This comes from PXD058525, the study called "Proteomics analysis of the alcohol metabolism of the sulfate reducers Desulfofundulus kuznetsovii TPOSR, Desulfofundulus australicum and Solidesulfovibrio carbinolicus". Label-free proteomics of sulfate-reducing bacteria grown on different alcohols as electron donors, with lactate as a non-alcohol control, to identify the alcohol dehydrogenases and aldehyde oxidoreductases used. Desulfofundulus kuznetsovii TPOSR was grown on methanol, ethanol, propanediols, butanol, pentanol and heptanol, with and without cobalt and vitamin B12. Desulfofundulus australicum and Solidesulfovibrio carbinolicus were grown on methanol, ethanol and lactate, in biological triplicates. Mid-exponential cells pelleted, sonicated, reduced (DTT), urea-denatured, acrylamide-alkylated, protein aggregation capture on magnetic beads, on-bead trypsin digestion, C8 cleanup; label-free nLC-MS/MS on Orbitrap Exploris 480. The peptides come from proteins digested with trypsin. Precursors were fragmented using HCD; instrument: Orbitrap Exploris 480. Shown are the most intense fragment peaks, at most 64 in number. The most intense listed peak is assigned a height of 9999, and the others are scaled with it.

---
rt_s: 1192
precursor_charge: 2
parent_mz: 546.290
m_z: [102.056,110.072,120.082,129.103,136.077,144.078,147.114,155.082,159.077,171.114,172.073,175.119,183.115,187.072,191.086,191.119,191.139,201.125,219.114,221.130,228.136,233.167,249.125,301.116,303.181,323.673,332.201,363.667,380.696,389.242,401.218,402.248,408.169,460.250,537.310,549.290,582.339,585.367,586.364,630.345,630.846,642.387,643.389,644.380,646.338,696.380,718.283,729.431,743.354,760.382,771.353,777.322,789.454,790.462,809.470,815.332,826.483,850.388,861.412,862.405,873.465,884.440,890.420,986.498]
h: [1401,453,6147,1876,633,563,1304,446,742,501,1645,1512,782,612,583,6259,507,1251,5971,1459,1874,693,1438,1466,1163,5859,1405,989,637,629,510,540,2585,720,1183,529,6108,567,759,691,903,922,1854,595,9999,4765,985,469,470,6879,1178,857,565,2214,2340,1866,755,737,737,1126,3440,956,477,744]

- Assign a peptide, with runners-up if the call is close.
  AFINPM(+15.99)VGAR [confident, 99%]

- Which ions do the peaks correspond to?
  y(1) +R at 175.119, y(3) +GA at 303.181, y(4) +V at 402.248, y(5) +M(+15.99) at 549.290, y(6) +P at 646.338, y(6)++ at 323.673, y(7) +N at 760.382, y(7)++ at 380.696, y(8) +I at 873.465, b(2) +AF at 219.114, b(3) +I at 332.201, y(6)-CH4SO at 582.339, y(7)-CH4SO at 696.380, y(7)-NH3 at 743.354, y(8)-CH4SO at 809.470, a(2) at 191.119, IN internal at 228.136, imm F at 120.082
Likely co-fragmented peptide: NGEFGPVIEK (2+), giving y(1) at 147.114, b(2) at 172.073, b(3) at 301.116, y(3) at 389.242, y(5) at 585.367, y(6) at 642.387, y(7) at 789.454